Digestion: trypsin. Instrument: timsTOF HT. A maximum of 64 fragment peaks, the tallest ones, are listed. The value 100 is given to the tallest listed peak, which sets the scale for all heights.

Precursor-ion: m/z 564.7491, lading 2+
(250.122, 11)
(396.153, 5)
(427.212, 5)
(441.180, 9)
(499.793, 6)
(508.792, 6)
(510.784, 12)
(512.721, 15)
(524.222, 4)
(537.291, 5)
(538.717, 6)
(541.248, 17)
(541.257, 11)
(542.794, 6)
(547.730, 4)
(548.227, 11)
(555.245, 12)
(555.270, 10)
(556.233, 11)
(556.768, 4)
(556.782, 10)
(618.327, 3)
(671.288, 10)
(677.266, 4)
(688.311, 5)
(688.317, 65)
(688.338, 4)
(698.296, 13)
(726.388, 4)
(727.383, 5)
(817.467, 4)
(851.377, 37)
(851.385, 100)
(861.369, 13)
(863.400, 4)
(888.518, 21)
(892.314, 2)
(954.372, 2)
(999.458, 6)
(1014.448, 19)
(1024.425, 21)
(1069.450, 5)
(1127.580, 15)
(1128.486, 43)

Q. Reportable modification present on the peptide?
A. No modifications to list.

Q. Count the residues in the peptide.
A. The peptide has 8 residues.

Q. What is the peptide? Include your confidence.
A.
  NYYFNHDR	secure, 99%

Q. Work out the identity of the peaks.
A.
mz,ion
250.122,a2+
427.212,y3+
441.180,b3+
524.222,y4-NH3+
541.248,y4+
556.233,precursor-NH3++
671.288,y5-NH3+
688.317,y5+
851.377,y6+
954.372,b7+
1014.448,y7+
1128.486,precursor+

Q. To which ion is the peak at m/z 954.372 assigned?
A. m/z 954.372 is identified as b7+, representing the first 7 residues (NYYFNHD), charge 1+.